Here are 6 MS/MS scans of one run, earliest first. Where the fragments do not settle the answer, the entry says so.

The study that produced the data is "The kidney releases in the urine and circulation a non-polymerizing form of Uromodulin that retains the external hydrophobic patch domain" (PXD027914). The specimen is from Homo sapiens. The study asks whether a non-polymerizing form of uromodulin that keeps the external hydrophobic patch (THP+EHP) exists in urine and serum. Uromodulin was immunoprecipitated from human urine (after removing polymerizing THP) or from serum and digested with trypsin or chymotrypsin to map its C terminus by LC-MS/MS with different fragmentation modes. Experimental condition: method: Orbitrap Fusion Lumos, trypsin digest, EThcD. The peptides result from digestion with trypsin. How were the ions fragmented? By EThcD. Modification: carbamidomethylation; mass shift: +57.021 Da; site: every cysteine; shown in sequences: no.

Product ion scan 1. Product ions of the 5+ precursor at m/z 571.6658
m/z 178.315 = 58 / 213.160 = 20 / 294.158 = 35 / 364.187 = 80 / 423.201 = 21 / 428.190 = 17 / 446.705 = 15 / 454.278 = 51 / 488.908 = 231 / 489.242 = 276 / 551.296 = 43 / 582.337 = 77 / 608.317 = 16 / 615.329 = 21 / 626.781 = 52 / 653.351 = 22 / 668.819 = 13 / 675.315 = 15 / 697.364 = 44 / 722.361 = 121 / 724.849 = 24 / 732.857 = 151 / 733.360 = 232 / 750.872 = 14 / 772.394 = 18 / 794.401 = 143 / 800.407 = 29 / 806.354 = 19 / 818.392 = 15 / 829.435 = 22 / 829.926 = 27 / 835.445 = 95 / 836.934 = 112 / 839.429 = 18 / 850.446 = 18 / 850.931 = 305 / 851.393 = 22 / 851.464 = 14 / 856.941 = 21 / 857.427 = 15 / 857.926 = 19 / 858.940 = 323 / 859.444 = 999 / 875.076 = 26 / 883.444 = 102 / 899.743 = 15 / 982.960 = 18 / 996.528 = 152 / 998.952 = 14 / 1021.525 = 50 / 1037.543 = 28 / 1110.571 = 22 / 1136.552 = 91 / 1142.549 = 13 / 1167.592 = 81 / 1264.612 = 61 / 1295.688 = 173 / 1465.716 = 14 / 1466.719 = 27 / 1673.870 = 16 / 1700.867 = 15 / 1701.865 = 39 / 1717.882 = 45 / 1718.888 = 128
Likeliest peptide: SEHGAQQHQAEFPM(ox)SPVTSVHGGTYR (low)
Marked peaks: 489.24: y9++, 818.39: z15++, 428.19: c4+, 446.71: c8++, 806.35: c14++, 899.74: c25+++

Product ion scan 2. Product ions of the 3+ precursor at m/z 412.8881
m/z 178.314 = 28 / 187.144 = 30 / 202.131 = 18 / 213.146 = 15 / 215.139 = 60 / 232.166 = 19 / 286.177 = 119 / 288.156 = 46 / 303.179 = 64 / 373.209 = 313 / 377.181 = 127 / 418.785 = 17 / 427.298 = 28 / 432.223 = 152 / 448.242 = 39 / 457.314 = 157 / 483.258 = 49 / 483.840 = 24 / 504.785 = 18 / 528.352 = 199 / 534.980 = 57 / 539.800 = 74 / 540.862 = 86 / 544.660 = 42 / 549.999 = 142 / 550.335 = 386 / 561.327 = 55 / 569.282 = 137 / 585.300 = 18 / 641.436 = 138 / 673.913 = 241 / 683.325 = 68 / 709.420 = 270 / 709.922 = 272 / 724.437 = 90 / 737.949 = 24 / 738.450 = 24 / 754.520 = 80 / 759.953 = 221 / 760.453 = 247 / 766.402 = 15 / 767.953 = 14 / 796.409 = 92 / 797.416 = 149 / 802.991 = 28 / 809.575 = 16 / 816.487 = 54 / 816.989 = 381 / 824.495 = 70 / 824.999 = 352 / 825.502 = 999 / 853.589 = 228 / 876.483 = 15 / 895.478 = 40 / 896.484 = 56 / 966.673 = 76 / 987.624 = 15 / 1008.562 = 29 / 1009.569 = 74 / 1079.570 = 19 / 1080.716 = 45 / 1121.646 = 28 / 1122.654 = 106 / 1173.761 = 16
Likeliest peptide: WTGHIPGDVVR (high)
Marked peaks: 876.48: z8+, 766.40: c7+, 1079.57: c10+

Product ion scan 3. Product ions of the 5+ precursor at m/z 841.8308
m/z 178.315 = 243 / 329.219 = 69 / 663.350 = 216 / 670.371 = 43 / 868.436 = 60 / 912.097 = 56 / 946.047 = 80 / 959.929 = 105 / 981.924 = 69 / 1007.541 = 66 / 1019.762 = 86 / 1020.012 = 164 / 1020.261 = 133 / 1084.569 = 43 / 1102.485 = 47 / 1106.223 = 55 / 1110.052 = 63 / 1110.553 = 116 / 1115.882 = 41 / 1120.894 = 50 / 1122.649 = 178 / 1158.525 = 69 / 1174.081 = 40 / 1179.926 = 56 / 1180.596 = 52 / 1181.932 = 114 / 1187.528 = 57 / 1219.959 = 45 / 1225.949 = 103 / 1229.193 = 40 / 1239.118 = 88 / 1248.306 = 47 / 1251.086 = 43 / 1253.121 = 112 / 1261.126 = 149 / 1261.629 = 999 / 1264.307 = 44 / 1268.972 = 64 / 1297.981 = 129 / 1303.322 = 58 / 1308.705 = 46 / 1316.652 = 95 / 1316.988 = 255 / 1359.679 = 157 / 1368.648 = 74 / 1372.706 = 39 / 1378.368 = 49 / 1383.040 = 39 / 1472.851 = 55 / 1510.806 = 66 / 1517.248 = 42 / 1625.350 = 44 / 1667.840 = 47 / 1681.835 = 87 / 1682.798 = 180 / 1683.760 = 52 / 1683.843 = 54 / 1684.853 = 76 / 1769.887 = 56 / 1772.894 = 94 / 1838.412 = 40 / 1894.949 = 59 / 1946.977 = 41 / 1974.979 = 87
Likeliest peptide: LQGSM(ox)LKPSSLVVVHPLAKPGADPCLYQNGGCEHICKK (high)
Marked peaks: 1102.49: y19++, 1667.84: y30++, 981.92: z16++, 1158.53: z20++, 912.10: z24+++, 1181.93: z32+++, 663.35: c6+, 1472.85: c14+, 946.05: c18++, 1122.65: c22++, 1308.71: c25++, 1510.81: c28++, 1007.54: c28+++, 1179.93: c33+++, 1316.65: c36+++, 1187.53: z10+H+, 670.37: b13-NH3++, 1316.99: c36+++ isotope

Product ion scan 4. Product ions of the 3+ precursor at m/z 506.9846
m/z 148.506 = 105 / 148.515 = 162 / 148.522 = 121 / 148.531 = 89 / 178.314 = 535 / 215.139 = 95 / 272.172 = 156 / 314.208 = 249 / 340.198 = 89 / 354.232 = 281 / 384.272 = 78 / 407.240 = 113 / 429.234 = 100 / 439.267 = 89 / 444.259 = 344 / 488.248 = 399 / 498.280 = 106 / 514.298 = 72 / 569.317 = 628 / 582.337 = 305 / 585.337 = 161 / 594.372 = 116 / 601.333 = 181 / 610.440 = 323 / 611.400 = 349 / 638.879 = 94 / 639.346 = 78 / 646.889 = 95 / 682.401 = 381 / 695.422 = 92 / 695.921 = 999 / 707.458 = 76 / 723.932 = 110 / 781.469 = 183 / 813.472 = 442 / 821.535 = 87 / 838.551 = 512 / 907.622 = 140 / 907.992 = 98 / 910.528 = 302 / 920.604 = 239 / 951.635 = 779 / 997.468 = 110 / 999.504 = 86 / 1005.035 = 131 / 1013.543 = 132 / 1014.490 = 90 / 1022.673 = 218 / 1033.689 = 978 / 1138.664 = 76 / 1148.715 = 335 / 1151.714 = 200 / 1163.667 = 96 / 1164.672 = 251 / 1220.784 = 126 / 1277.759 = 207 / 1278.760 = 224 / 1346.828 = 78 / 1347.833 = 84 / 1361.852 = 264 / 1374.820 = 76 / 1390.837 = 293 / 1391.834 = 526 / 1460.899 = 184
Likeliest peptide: LLLRPEVLAEIPR (very high)
Marked peaks: 272.17: y2+, 514.30: y4+, 585.34: y5+, 646.89: y11++, 498.28: z4+, 569.32: z5+, 682.40: z6+, 781.47: z7+, 1163.67: z10+, 582.34: z10++, 638.88: z11++, 695.42: z12++, 610.44: c5+, 838.55: c7+, 951.64: c8+, 1022.67: c9+, 1151.71: c10+, 1361.85: c12+, 1164.67: z10+H+, 1277.76: z11+H+, 1390.84: z12+H+, 1278.76: z11+H+ isotope

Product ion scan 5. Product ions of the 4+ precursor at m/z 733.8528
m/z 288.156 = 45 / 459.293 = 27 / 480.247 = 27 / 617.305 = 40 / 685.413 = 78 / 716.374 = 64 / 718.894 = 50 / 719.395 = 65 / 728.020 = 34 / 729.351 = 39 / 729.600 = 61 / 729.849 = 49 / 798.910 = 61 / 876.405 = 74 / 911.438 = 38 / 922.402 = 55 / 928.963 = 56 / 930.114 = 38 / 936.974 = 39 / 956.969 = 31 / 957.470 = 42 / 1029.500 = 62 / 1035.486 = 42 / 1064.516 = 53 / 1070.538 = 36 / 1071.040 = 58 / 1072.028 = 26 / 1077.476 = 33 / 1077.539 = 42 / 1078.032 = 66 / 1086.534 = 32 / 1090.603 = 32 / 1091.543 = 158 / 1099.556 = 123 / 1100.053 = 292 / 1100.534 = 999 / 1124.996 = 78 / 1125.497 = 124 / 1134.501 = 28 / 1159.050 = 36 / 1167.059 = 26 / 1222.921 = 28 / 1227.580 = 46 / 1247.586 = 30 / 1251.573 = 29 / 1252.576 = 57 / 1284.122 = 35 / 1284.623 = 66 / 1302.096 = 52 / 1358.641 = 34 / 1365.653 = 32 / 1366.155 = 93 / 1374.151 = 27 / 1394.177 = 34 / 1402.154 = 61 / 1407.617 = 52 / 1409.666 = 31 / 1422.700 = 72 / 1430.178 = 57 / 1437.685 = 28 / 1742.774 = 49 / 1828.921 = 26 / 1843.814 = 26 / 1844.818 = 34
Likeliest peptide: EGYLHVCSNGLCCYLLYERPTLSK (very high)
Marked peaks: 936.97: y15++, 1167.06: y19++, 685.41: z6+, 1090.60: z9+, 928.96: z15++, 1029.50: z17++, 1159.05: z19++, 1227.58: z20++, 1284.12: z21++, 1365.65: z22++, 1394.18: z23++, 480.25: c4+, 617.31: c5+, 716.37: c6+, 876.41: c7+, 1077.48: c9+, 1134.50: c10+, 1247.59: c11+, 1407.62: c12+, 922.40: c15++, 1125.00: c18++, 1251.57: c20++, 1302.10: c21++, 1358.64: c22++, 729.35: p-H2O++++, 729.60: p-NH3++++, 729.85: p-NH3++++ isotope, 1125.50: c18++ isotope, 1284.62: z21++ isotope, 1366.16: z22++ isotope

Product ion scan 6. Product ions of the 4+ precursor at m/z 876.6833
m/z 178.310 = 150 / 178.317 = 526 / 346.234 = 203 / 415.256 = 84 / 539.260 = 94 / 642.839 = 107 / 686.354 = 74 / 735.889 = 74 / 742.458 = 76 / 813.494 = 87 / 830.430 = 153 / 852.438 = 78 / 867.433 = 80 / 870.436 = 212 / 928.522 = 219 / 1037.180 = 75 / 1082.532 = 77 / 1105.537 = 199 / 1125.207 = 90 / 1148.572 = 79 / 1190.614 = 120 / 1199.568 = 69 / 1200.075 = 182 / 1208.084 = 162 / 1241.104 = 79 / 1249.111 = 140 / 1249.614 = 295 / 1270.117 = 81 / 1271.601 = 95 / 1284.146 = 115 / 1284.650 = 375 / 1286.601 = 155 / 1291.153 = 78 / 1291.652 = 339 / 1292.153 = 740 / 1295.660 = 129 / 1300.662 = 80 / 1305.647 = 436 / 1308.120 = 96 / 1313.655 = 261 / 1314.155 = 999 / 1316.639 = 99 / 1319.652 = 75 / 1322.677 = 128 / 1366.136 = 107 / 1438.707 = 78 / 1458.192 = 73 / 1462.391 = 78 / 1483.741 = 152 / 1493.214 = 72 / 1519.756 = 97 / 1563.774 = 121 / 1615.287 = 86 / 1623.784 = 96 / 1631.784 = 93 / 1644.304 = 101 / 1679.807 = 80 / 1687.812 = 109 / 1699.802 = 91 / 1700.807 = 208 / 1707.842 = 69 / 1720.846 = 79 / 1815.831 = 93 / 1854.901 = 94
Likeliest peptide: FLFPRPDQQHSVAYTFEEDIVTTVQASYSK (high)
Marked peaks: 539.26: z5+, 867.43: z8+, 1295.66: z12+, 1700.81: z15+, 1308.12: z23++, 852.44: c14++, 1105.54: c18++, 1319.65: c22++, 1483.74: c25++, 1644.30: c28++, 1687.81: c29++, 1699.80: y15-NH3+, 1249.61: b10-NH3+